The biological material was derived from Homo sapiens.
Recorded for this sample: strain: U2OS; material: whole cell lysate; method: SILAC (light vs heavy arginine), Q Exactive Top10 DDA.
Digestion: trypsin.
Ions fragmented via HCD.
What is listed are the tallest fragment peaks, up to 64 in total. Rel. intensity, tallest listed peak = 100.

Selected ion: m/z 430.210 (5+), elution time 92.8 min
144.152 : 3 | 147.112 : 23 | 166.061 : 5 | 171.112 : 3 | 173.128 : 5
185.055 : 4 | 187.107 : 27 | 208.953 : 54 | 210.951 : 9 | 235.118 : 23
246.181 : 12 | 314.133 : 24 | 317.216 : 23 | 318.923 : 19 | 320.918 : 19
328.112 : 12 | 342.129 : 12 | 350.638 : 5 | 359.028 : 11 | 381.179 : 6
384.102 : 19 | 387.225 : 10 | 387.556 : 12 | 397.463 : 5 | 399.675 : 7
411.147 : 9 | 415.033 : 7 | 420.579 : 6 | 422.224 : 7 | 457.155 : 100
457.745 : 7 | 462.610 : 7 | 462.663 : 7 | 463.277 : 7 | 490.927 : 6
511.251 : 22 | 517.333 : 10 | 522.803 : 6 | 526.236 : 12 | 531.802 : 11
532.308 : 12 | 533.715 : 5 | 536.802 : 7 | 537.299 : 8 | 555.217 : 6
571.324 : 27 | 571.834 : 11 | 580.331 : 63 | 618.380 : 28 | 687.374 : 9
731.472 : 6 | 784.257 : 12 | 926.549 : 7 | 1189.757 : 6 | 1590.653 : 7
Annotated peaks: 147.112 is y(1); 246.181 is y(2); 317.216 is y(3); 517.333 is y(5); 618.380 is y(6); 731.472 is y(7); 463.277 is y(9) 2+; 531.802 is y(10) 2+; 580.331 is y(11) 2+; 387.225 is y(11) 3+; 687.374 is y(13) 2+; 522.803 is y(10)-H2O 2+; 571.324 is y(11)-H2O 2+; 328.112 is internal PDD; 342.129 is internal EPD; 457.155 is internal EPDD; 387.556 is y(11) 3+ isotope; 532.308 is y(10) 2+ isotope
Assignment: [Carbamyl]-MEEEPDDVPHGHITSLAVK [90%]
Mods: carbamylation on the N-terminus
Calculated monoisotopic mass: 2146.0001 Da
Cleavages seen: 10 of 18
Organism: Homo sapiens
Neutral mass: 2146.014 Da
Order not shown by the fragments: M1-D6, D7-V8, G11-H12, S15-L16